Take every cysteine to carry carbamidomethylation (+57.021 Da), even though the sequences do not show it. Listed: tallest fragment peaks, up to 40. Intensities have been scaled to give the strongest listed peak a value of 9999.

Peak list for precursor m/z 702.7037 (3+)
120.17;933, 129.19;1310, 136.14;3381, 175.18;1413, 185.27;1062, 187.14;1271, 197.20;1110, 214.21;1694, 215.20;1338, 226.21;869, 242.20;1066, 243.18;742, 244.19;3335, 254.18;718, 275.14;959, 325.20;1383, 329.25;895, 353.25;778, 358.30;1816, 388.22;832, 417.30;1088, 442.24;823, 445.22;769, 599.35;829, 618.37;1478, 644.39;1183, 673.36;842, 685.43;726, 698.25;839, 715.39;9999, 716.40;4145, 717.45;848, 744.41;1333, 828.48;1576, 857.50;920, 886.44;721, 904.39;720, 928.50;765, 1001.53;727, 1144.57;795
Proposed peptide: ELGYLGSLAICN(+0.98)VPGSSLVR [0.25]; else ELGYLGSLAICNVPGSSLVR isolated at M+1 [0.15]; else anything else [0.60]
Fragment annotation (best match):
120.17;933 [?], 129.19;1310 [?], 136.14;3381 [imm Y], 175.18;1413 [y1], 185.27;1062 [?], 187.14;1271 [?], 197.20;1110 [?], 214.21;1694 [?], 215.20;1338 [?], 226.21;869 [?], 242.20;1066 [?], 243.18;742 [?], 244.19;3335 [?], 254.18;718 [?], 275.14;959 [?], 325.20;1383 [?], 329.25;895 [?], 353.25;778 [?], 358.30;1816 [y7^2+], 388.22;832 [?], 417.30;1088 [b8^2+], 442.24;823 [?], 445.22;769 [b4-H2O], 599.35;829 [?], 618.37;1478 [y6], 644.39;1183 [?], 673.36;842 [?], 685.43;726 [?], 698.25;839 [y7-NH3], 715.39;9999 [y7], 716.40;4145 [y7 M+1], 717.45;848 [?], 744.41;1333 [?], 828.48;1576 [?], 857.50;920 [?], 886.44;721 [b9-H2O], 904.39;720 [b9], 928.50;765 [?], 1001.53;727 [?], 1144.57;795 [?]

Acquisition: Species: Escherichia coli. Recorded for this sample: material: cell pellet; medium: Mueller-Hinton II broth; time: overnight culture. Digestion enzyme: trypsin. Mass spectrometer Orbitrap Fusion Lumos, fragmentation HCD. Fragment masses are of low resolution, good to about 0.5 m/z.